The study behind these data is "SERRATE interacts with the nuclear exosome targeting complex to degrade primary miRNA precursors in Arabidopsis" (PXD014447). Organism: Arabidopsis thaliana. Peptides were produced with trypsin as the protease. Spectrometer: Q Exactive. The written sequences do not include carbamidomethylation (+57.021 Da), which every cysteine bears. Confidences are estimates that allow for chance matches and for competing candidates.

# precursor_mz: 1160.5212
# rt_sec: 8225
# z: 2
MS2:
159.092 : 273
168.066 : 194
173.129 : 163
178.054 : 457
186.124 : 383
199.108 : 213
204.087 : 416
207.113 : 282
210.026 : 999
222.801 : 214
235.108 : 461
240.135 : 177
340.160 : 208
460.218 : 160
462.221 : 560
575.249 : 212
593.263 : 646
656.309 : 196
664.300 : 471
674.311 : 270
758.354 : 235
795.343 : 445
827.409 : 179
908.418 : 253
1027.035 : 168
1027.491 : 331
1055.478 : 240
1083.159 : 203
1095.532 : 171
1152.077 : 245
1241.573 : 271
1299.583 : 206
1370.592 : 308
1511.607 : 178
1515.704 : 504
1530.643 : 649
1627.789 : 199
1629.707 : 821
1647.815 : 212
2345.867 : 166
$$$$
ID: AYVGNSVVCEGEFLMAMGKEE
Reliability: firm
Modifications: only the fixed ones | Chemical formula: C99H154N24O34S3 | Intensity explained: 48% | Backbone bonds with an ion: 11 of 20 | Protein match: 3-hydroxyacyl-[acyl-carrier-protein] dehydratase (At5g10160, Q9LX13) | Organism: Arabidopsis thaliana
Interpreted peaks: 462.221 (y4), 593.263 (y5), 664.300 (y6), 795.343 (y7), 908.418 (y8), 1055.478 (y9), 1241.573 (y11), 1370.592 (y12), 1530.643 (y13), 1629.707 (y14), 235.108 (b2), 575.249 (b6-NH3), 674.311 (b7-NH3), 207.113 (a2), 186.124 (GK internal)